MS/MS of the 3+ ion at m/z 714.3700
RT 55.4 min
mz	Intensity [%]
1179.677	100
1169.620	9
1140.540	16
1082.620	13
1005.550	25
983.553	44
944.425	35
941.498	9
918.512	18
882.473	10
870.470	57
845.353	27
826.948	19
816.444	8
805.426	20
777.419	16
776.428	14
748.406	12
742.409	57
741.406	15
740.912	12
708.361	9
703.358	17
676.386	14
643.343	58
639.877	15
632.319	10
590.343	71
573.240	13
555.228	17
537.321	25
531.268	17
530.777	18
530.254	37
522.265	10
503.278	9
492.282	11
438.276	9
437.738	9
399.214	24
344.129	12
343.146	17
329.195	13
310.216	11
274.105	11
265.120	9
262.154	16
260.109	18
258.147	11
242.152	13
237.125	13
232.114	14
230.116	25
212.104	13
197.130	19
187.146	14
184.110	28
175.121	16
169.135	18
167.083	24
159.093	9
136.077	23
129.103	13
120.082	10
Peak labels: y1 at 175.121; y2 at 262.154; y3 at 399.214; y4 at 530.254; y5 at 643.343; y6 at 742.409; y7 at 870.470; y8 at 983.553; y8++ at 492.282; y9 at 1082.620; y10 at 1179.677; y10++ at 590.343; y11++ at 639.877; y13++ at 740.912; y14++ at 776.428; y15++ at 826.948; y17++ at 941.498; b2 at 260.109; y16-NH3++ at 882.473; b3-H2O at 343.146; b3-NH3 at 344.129; b5-NH3 at 573.240; b8-H2O at 845.353; b9-H2O at 944.425; b11-H2O at 1140.540; a2 at 232.114; prec-H2O+++ at 708.361; int VP-CO at 169.135; int VP at 197.130; int TQ-H2O at 212.104; int TQ at 230.116; int LQ at 242.152; int ASD at 274.105; int PVL at 310.216; int PVLQ at 438.276
Likeliest peptide: QMTQTASDVPVLQVIMHSR - 99%
Mods: none
Calculated mass: 2140.0769 Da
Bonds covered: 15 of 18
Neutral mass: 2140.088 Da

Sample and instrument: The specimen is from Homo sapiens. The data were collected using HCD fragmentation.